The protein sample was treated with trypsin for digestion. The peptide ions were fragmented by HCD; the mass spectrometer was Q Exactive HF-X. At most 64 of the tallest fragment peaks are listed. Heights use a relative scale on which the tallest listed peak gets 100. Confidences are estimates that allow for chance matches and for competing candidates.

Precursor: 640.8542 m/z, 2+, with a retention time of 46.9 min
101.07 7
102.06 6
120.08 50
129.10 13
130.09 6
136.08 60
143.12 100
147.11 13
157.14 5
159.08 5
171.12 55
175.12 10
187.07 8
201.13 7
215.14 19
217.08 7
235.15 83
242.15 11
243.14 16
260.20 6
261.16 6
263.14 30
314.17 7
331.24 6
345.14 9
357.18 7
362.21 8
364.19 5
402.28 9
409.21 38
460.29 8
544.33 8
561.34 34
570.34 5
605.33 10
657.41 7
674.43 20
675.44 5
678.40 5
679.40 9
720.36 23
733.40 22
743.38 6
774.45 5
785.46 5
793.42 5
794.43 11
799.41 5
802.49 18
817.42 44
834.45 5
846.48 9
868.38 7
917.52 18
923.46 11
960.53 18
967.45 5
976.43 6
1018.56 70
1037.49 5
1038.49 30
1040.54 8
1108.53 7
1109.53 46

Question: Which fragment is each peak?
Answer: y1 at 175.12, y4 at 460.29, y5 at 561.34, y6 at 674.43, y7 at 802.49, y8 at 917.52, y9 at 1018.56, b2 at 263.14, b3 at 364.19, b6 at 720.36, y7-NH3 at 785.46, a2 at 235.15, internal-TDQ at 345.14, Imm-Q at 101.07, Imm-Y at 136.08

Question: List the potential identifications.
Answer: YVTDQITTALR (0.99)
Likely also present: AVADEDFEAALK, charge 2, m/z 639.82; its peaks: y1 at 147.11, b2 at 171.12, b3 at 242.15, y2 at 260.20, y3 at 331.24, b4 at 357.18, y4 at 402.28, y7 at 793.42, y9 at 1037.49, y10 at 1108.53